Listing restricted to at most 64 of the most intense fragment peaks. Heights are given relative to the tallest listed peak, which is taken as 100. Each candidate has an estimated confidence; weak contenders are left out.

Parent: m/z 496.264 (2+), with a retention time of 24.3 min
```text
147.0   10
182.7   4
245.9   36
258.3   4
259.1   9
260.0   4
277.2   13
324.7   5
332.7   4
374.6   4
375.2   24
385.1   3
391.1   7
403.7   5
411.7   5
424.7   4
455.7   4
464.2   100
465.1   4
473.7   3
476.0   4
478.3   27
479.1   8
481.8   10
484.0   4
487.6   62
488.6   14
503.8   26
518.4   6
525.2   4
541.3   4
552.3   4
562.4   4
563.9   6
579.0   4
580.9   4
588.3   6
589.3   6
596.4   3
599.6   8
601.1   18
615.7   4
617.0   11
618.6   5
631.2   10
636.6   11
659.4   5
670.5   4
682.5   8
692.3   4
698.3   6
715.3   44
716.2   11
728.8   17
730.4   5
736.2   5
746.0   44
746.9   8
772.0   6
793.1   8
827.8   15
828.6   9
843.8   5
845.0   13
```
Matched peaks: 147.0 is y1, 245.9 is y2, 375.2 is y3, 601.1 is y5, 715.3 is y6, 391.1 is b3, 503.8 is b4, 617.0 is b5, 746.0 is b6, 845.0 is b7, 698.3 is y6-NH3, 716.2 is y6 13C, 746.9 is b6 13C
ID: M[+15.9949]ENILEVK (0.99)
Chemical formula: C42H74N10O15S; Backbone bonds with an ion: 6 of 7; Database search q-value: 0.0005; Source protein: Oligopeptide transport system ATP-binding protein (C8U37_10837, A0A2T5IKZ8); Location: 1-8; Taxon: Trichococcus patagoniensis; Neutral mass: 990.513 Da; Order not shown by the fragments: M1-E2

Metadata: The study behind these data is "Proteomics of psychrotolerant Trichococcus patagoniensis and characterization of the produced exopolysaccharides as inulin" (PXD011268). Material from Trichococcus patagoniensis was analysed. Experimental condition: strain: DSM 18806T; material: cells; treatment: growth at 0 °C; extract: French press lysate, in-gel tryptic digest; fraction: gel slice c. Digestion of the proteins employed trypsin. How were the spectra acquired? On LTQ Orbitrap, using CID. The fragment scans are low resolution (about ±0.5 m/z).